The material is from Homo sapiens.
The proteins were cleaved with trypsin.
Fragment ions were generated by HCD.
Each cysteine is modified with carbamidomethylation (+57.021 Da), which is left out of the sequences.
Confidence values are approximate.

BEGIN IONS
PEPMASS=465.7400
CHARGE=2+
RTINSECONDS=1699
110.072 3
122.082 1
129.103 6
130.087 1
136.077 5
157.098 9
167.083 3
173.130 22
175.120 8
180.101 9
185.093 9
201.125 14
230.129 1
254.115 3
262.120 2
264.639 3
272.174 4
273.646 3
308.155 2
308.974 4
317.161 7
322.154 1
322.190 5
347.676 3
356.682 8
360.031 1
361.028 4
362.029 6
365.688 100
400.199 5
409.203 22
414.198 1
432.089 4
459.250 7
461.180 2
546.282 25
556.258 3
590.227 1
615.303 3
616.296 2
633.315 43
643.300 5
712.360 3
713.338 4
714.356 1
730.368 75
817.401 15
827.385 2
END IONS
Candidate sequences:
1. ISPSSHFR - 90%
Mods: none
Chemical formula: C41H63N13O12
Monoisotopic mass: 929.4719 Da
Error: -6.9 ppm
Explained intensity: 85%
Cleavages seen: 7 of 7
Taxon: Homo sapiens
Residues whose order the peaks leave open: none
Fragment matches: 110.072 [Imm-H] | 157.098 [internal-SP-CO] | 167.083 [internal-SP-H2O] | 173.130 [a2] | 175.120 [y1] | 185.093 [internal-SP] | 201.125 [b2] | 264.639 [y4-H2O++] | 273.646 [y4++] | 308.155 [y5-H2O++] | 317.161 [y5++] | 322.190 [y2] | 356.682 [y6-H2O++] | 365.688 [y6++] | 400.199 [y7-H2O++] | 409.203 [y7++] | 459.250 [y3] | 546.282 [y4] | 556.258 [internal-PSSHF] | 615.303 [y5-H2O] | 633.315 [y5] | 712.360 [y6-H2O] | 713.338 [y6-NH3] | 730.368 [y6] | 817.401 [y7]